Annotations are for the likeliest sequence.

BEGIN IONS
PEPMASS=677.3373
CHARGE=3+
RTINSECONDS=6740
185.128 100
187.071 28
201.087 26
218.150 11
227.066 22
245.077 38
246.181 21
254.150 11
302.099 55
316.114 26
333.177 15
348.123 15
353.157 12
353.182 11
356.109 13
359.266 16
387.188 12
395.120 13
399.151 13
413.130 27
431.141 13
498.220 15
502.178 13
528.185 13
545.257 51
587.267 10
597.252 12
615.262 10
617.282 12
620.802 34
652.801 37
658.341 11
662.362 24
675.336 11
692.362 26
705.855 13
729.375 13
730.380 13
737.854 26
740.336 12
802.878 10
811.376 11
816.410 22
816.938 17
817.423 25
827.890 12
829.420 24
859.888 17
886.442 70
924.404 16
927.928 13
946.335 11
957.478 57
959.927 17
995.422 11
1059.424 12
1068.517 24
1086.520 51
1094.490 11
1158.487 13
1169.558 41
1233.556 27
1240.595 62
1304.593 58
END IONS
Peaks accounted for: y3 at 333.18; y5 at 545.26; y6 at 658.34; y7 at 729.38; y8 at 816.41; b3 at 353.16; b6 at 662.36
Shortlist:
- NTHPLVYQNFSALPDGEK 0.90
Modified residues: none
Elemental formula: C91H136N24O29
Theoretical neutral mass: 2028.9905 Da
Backbone bonds with an ion: 7 of 17
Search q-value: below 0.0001
Protein's organism: Chlorobaculum tepidum
Neutral mass: 2028.990 Da

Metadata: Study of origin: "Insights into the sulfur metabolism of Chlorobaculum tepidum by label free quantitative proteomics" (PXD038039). Sample origin: Chlorobaculum tepidum TLS. Protease used: trypsin. Precursors were fragmented using HCD.